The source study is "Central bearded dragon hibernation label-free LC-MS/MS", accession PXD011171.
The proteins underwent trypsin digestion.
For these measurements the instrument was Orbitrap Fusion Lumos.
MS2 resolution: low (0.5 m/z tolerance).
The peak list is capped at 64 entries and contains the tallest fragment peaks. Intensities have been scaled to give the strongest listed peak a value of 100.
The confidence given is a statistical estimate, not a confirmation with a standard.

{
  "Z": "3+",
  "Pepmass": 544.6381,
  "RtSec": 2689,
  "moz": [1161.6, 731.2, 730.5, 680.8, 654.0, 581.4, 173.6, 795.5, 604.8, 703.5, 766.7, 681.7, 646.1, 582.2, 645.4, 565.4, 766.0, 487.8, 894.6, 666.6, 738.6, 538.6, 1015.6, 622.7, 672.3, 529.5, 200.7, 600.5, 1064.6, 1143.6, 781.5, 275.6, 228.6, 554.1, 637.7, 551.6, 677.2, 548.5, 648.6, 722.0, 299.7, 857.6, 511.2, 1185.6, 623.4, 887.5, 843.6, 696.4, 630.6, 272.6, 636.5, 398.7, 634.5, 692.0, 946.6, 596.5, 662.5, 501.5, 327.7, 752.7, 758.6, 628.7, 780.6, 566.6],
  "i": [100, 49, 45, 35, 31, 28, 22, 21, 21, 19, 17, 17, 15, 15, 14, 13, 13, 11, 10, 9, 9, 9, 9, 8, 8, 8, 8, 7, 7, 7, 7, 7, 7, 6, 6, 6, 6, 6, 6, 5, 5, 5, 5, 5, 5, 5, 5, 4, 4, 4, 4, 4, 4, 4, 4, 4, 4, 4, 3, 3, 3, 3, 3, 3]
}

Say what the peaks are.
795.5,y6
894.6,y7 +V
1161.6,y10 +PGL
581.4,y10(2+)
645.4,y11(2+) +K
680.8,y12(2+) +A
730.5,y13(2+) +V
766.0,y14(2+) +A
738.6,b8
662.5,y5-H2O

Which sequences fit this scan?
TAVAKPGLVDEFEKK - 99%

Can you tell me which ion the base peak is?
It is y10 at m/z 1161.6: the last 10 residues (PGLVDEFEKK), charge 1+.

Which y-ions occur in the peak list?
y6, y7, y10, y11, y12, y13 and y14.